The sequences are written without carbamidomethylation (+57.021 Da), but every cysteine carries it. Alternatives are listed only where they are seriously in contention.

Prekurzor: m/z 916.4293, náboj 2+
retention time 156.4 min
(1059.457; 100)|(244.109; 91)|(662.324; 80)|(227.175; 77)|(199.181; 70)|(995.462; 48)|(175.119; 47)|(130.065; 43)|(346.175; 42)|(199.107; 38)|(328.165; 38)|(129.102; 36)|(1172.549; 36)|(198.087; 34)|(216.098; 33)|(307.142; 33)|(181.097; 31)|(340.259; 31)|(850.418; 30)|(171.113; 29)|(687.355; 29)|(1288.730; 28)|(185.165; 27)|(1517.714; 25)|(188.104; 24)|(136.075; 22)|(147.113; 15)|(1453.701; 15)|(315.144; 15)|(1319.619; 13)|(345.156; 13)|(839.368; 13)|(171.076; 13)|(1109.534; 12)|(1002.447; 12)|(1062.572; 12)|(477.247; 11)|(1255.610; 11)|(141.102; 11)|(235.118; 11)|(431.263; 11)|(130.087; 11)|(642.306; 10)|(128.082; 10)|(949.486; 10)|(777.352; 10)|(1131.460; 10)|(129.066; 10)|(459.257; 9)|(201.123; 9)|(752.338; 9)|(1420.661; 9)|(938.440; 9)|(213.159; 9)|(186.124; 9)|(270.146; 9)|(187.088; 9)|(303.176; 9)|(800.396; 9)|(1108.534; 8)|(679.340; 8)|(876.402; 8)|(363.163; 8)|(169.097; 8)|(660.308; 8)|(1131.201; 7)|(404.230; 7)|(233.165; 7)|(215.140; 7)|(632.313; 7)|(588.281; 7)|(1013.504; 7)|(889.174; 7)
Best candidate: GWAPTFIGYSM(ox)QGLCK
Probability: 99%
Chemical formula: C83H122N20O23S2 | Precursor error: +0.4 ppm | Backbone bonds with an ion: 12 of 15 | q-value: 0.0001 | Taxon: Taeniopygia guttata | Measured neutral mass: 1830.844 Da | Order taken from the database: G1-W2, M11-Q12, G13-L14
Assignments: y1-18 (129.102), y1-17 (130.087), Imm-Y (136.075), y1 (147.113), b2 (244.109), int(APT) (270.146), y2 (307.142), b3 (315.144), int(PTF-18) (328.165), int(PTF) (346.175), int(PTFI) (459.257), y4 (477.247), y5-17 (588.281), b6-18 (642.306), b6 (660.308), int(PTFIGY) (679.340), y6 (752.338), y7 (839.368), y8-64 (938.440), y9-64 (995.462), y8 (1002.447), y9 (1059.457), y10 (1172.549), y11-64 (1255.610), y11 (1319.619), y12 (1420.661), y13 (1517.714)

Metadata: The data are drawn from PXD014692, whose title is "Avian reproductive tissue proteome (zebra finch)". Species of origin: Taeniopygia guttata. Sample details: run type: fraction series; extract: RIPA buffer protein extract, SDS-PAGE in-gel tryptic digest. Proteolytic enzyme: trypsin. Acquired on Q Exactive with HCD.